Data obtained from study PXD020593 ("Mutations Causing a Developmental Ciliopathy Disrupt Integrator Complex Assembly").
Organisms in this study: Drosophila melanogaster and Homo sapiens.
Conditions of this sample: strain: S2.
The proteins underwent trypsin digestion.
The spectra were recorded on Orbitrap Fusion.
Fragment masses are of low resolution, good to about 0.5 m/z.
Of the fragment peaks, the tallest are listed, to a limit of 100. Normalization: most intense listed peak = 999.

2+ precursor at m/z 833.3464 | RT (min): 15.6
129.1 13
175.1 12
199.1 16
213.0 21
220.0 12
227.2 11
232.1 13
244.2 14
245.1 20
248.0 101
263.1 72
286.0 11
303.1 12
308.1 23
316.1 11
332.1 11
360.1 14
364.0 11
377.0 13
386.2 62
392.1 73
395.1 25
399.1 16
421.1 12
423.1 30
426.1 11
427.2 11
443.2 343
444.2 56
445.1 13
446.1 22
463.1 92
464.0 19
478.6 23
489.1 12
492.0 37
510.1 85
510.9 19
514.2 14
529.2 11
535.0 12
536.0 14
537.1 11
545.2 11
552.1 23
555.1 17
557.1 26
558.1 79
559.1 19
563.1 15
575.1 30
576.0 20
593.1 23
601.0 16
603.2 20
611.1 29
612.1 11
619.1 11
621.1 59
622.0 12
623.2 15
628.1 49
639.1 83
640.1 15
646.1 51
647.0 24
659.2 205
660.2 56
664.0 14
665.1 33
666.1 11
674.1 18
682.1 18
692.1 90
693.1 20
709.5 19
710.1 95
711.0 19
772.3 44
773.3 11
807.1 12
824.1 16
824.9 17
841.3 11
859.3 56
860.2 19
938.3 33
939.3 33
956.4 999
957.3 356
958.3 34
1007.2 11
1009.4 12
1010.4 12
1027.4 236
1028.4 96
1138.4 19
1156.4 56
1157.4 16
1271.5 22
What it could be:
  SC(+57.02)M(+15.99)DEAPSITDGPGGR | confident
Molecular formula: C64H104N20O28S2
Error: +0.7 ppm
Intensity explained: 73%
Cleavages seen: 11 of 15
Protein match: Protein asunder (Asun, Q9VEX5)
Species: Drosophila melanogaster
Precursor neutral mass: 1664.678 Da
Order not shown by the fragments: S1-C2, P13-R16
Labelled peaks: 386.2 -> y4, 443.2 -> y5, 558.1 -> y6, 659.2 -> y7, 772.3 -> y8, 859.3 -> y9, 956.4 -> y10, 478.6 -> y10^2, 1027.4 -> y11, 1156.4 -> y12, 1271.5 -> y13, 248.0 -> b2, 395.1 -> b3, 510.1 -> b4, 639.1 -> b5, 710.1 -> b6, 938.3 -> y10-H2O, 939.3 -> y10-NH3, 492.0 -> b4-H2O, 621.1 -> b5-H2O, 692.1 -> b6-H2O, 611.1 -> a5, 444.2 -> y5 iso1, 559.1 -> y6 iso1, 622.0 -> b5-H2O iso1, 640.1 -> b5 iso1, 660.2 -> y7 iso1, 693.1 -> b6-H2O iso1, 711.0 -> b6 iso1, 773.3 -> y8 iso1, 860.2 -> y9 iso1, 957.3 -> y10 iso1, 1028.4 -> y11 iso1, 1157.4 -> y12 iso1